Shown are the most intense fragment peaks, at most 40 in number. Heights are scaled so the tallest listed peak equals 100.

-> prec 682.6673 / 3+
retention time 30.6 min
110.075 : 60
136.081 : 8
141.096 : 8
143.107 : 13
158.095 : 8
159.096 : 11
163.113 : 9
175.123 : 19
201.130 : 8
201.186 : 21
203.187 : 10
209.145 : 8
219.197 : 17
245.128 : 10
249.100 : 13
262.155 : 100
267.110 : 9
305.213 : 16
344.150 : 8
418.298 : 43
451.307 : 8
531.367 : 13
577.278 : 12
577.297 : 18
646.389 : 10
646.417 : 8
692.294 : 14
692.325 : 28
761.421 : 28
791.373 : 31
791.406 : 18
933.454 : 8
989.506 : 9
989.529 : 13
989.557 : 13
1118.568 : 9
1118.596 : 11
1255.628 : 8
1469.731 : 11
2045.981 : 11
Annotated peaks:
ion	m/z
y1 +R	175.123
y2 +S	262.155
y5 +VTD	577.297
y6 +D	692.325
y7 +V	791.406
b1 +(itraq8)-L	418.298
b3 +ID	646.417
b4 +D	761.421
b6 +LD	989.557
b7 +E	1118.596
b8 +H	1255.628
b10 +VD	1469.731
y1-17	158.095
y2-17	245.128
y12-17(2+)	692.294
EH-18 internal	249.100
EH internal	267.110
IDD internal	344.150
whole tag	305.213
ID: (itraq8)-LIDDLDEHVDVTDSR (0.99)
Mods: an iTRAQ 8-plex tag on the N-terminus; Elemental formula: C79[13C]7H140N23[15N]O33; Calculated mass: 2045.0220 Da; Cleavages seen: 10 of 14; Organism: Arachis hypogaea; Observed mass: 2044.980 Da

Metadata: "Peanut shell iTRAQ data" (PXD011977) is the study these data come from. The analysed material came from Arachis hypogaea. The sample: run type: fraction series; material: shell; extract: high-pH reversed-phase peptide fraction; itraq channels: mixed treatment conditions. Cleaved with trypsin. Instrument: TripleTOF 5600.